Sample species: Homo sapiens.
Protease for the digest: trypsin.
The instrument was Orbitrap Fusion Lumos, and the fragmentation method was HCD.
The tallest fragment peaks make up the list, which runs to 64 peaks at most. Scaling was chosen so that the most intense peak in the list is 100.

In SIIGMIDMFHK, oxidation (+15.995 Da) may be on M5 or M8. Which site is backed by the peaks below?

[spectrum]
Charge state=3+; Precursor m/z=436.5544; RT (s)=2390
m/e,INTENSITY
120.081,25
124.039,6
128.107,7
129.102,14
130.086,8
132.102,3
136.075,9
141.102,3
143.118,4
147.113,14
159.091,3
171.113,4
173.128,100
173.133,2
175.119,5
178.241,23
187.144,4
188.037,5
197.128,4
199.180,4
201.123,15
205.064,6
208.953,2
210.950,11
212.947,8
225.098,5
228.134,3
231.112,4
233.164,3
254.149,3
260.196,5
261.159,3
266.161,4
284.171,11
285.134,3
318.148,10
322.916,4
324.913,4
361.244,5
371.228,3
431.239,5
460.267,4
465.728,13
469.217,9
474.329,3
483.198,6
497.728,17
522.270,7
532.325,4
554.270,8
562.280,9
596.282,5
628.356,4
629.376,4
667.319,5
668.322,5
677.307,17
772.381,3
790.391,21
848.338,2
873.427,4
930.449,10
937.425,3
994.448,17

There is a fit between y4 at 562.280, y5 at 677.307 and y6 at 790.391 and M5, and none between y4 at 562.280, y5 at 677.307 and y6 at 790.391 and M8. The site turns out to be M5: SIIGM[Oxidation]IDMFHK.

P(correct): 99%
Identified fragments: imm F at 120.081, y1-18 at 129.102, y1-17 at 130.086, internal-IG-28 at 143.118, y1 at 147.113, internal-IG at 171.113, a2 at 173.128, b2 at 201.123, internal-GM[Oxidation] at 205.064, y2-18 at 266.161, y2 at 284.171, internal-FH at 285.134, internal-IGM[Oxidation] at 318.148, b4 at 371.228, y3 at 431.239, y8-64^2+ at 465.728, y7^2+ at 469.217, y8^2+ at 497.728, y9-64^2+ at 522.270, y9^2+ at 554.270, y4 at 562.280, y5 at 677.307, y6-18 at 772.381, y6 at 790.391, y7-64 at 873.427, y8-64 at 930.449, y7 at 937.425, y8 at 994.448